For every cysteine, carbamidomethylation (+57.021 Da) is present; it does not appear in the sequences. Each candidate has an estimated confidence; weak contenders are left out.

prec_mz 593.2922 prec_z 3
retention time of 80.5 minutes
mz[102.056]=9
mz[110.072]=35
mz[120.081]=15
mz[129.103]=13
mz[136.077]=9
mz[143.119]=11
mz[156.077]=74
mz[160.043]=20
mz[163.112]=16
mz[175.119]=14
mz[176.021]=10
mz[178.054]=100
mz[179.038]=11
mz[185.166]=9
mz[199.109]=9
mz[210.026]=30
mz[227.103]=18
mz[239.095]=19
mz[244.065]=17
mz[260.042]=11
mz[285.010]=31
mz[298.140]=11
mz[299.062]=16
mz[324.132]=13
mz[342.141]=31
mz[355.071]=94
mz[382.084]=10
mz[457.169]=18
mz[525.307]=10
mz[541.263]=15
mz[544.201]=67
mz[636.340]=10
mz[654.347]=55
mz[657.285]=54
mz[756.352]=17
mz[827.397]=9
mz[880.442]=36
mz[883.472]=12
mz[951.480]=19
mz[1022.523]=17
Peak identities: 156.077: y1 | 342.141: y3 | 457.169: y4 | 544.201: y5 | 657.285: y6 | 756.352: y7 | 827.397: y8 | 525.307: b6 | 654.347: b7 | 880.442: b9 | 951.480: b10 | 1022.523: b11 | 324.132: y3-H2O | 636.340: b7-H2O | 199.109: int. EP-CO | 227.103: int. EP | 298.140: int. AEP | 541.263: int. PATAAE | 102.056: imm. E | 110.072: imm. H
First choice: LPATAAEPEAAVISN(deam)GEH
P(correct): 0.99
Formula: C76H120N20O29; Monoisotopic mass: 1776.8530 Da; Explained intensity: 53%; Bond coverage: 10 of 17; Protein match: Hydroxymethylglutaryl-CoA synthase, cytoplasmic (HMGCS1, Q01581); Position in protein: 503-520; Organism: Homo sapiens; Precursor neutral mass: 1776.855 Da; Order taken from the database: L1-A6, P8-E9, G16-E17

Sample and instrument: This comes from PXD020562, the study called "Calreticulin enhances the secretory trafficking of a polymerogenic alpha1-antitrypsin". The analysed material came from Homo sapiens. The sample: strain: Huh7.5; material: hepatoma cells; treatment: transfected with eYFP-ATZ; extract: GFP-Trap pull-down of eYFP-ATZ. Peptides were produced with trypsin as the protease. Fragmented using HCD.